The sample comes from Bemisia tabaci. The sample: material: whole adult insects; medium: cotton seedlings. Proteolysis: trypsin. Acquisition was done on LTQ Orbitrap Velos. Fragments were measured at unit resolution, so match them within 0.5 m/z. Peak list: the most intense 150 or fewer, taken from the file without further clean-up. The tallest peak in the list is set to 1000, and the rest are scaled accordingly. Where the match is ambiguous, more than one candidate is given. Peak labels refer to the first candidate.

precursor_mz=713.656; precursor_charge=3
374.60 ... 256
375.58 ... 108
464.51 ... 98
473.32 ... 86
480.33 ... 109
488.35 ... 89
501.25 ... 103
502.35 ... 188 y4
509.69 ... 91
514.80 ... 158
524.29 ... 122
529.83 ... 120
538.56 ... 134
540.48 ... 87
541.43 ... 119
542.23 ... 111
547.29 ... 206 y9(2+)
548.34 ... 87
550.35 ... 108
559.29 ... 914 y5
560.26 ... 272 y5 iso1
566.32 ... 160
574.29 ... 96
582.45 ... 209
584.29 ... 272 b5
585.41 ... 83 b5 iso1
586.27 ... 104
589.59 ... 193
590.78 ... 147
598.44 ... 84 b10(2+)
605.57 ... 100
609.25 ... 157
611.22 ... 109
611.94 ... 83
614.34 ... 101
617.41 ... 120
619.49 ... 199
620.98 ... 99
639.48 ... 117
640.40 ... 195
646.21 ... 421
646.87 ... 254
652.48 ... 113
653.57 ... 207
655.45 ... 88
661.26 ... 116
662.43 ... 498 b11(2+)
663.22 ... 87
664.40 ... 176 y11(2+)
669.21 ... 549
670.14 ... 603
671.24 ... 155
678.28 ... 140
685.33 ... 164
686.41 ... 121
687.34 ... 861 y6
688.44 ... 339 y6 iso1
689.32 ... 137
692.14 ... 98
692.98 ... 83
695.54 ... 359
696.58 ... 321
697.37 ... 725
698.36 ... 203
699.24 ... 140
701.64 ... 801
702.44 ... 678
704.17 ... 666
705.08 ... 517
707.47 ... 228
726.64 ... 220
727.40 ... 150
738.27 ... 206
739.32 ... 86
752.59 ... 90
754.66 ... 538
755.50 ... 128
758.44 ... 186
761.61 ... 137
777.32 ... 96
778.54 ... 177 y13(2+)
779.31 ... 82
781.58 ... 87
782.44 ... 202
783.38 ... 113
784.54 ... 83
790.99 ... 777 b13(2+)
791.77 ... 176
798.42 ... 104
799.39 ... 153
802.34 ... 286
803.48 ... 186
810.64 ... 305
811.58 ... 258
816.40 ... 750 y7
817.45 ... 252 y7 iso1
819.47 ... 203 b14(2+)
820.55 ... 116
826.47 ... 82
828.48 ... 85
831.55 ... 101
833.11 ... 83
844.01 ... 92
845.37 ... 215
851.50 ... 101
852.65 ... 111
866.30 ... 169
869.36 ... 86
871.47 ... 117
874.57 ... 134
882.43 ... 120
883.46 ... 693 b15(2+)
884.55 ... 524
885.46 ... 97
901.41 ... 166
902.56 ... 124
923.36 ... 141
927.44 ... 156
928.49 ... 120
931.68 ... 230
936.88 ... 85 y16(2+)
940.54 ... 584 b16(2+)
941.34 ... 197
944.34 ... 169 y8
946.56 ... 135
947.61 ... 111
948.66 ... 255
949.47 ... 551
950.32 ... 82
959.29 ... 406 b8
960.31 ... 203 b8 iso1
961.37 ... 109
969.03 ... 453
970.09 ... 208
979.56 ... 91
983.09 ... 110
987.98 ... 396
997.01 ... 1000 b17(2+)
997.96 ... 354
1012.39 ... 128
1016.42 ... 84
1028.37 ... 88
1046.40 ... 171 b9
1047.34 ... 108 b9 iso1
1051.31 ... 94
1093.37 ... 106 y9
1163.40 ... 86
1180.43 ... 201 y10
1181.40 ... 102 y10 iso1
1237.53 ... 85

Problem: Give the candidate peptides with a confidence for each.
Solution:
1. EHGLFMPFSC(mmts)QEQGQNLK [almost certain]

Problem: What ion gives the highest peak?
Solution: m/z: 997.01 | Ion: b17(2+) | Description: the first 17 residues (EHGLFMPFSCQEQGQNL), charge 2+

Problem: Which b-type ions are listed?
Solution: b5, b8, b9, b10, b11, b13, b14, b15, b16 and b17.